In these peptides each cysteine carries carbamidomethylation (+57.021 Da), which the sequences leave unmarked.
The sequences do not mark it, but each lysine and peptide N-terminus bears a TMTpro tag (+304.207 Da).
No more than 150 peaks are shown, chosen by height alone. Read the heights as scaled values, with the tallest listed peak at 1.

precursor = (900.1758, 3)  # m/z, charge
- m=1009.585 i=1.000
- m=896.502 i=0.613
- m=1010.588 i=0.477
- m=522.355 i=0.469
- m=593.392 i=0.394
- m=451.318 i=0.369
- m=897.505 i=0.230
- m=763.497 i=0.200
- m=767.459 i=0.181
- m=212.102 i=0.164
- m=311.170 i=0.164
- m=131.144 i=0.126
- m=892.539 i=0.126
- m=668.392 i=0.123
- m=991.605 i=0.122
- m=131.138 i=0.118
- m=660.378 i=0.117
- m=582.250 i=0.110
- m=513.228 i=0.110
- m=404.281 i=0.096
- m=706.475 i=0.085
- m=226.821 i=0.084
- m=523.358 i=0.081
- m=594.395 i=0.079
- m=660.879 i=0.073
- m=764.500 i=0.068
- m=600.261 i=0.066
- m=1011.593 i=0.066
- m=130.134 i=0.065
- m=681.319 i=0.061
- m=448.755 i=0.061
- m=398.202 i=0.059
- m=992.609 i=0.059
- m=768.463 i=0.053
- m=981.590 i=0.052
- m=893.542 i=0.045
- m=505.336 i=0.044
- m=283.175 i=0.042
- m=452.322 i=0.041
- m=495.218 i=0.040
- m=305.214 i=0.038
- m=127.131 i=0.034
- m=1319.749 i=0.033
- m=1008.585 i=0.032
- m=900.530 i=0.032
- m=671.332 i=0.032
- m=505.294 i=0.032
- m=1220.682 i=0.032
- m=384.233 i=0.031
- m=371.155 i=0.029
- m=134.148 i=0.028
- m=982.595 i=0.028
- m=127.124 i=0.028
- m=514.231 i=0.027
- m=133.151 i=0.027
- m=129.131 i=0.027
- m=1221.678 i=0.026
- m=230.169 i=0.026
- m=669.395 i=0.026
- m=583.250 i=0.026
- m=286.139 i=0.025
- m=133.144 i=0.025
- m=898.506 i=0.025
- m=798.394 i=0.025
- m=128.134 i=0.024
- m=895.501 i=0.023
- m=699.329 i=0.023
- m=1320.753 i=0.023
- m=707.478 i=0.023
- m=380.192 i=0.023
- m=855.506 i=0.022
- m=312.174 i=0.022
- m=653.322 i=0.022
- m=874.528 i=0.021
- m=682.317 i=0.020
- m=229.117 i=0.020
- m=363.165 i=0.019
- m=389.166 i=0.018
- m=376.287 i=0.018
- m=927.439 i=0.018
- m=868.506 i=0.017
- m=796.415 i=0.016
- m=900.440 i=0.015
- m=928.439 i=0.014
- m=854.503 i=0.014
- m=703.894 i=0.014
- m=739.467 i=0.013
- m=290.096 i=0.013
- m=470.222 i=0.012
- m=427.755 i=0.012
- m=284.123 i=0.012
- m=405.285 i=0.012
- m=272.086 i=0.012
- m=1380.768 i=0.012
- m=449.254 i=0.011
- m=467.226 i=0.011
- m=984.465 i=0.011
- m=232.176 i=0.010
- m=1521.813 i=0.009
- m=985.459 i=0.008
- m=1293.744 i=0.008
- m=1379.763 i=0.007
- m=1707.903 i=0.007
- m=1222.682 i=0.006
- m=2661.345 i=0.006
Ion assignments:
451.32 y1
522.36 y2
593.39 y3
706.48 y4
763.50 y5
892.54 y6
991.61 y7
1379.76 y11
404.28 b1
668.39 b3
767.46 b4
896.50 b5
1009.59 b6
1220.68 b8
1319.75 b9
1521.81 b11
1707.90 b13
874.53 y6-H2O
376.29 a1
739.47 a4
868.51 a5
981.59 a6
212.10 internal PN
229.12 internal VE
272.09 internal SDS-H2O
286.14 internal VEG
290.10 internal SDS
311.17 internal PNV
389.17 internal VSDS
398.20 internal PNVS
513.23 internal PNVSD
600.26 internal PNVSDS
305.21 whole tag
127.12 tag reporter
127.13 tag reporter
128.13 tag reporter
129.13 tag reporter
130.13 tag reporter
131.14 tag reporter
131.14 tag reporter
133.14 tag reporter
133.15 tag reporter
134.15 tag reporter
312.17 internal PNV isotope
405.29 b1 isotope
452.32 y1 isotope
514.23 internal PNVSD isotope
523.36 y2 isotope
594.40 y3 isotope
669.40 b3 isotope
707.48 y4 isotope
764.50 y5 isotope
768.46 b4 isotope
893.54 y6 isotope
897.51 b5 isotope
898.51 b5 2nd isotope
982.60 a6 isotope
992.61 y7 isotope
1010.59 b6 isotope
1011.59 b6 2nd isotope
1221.68 b8 isotope
1222.68 b8 2nd isotope
1320.75 b9 isotope
Ranking:
  VTYVEIPNVSDSVVEGLAAK - very high
Modifications: only the fixed ones
Calculated mass: 2697.5086 Da
Bonds covered: 15 of 19
Protein: Uncharacterized protein (Bd0500, Q6MQG8)
Order not fixed by the main ion series: T2-Y3, P7-N8, S10-D11, S12-V13

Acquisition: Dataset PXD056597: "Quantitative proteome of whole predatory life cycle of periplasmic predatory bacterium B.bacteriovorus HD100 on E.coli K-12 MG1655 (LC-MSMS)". In terms of species, the sample is from Bdellovibrio bacteriovorus HD100. Experimental condition: strain: HD100 and K-12 MG1655; material: cell pellet; genotype: wild type; medium: Ca/HEPES buffer. The digesting enzyme was trypsin. Measurements were performed with Orbitrap Fusion Lumos as the instrument.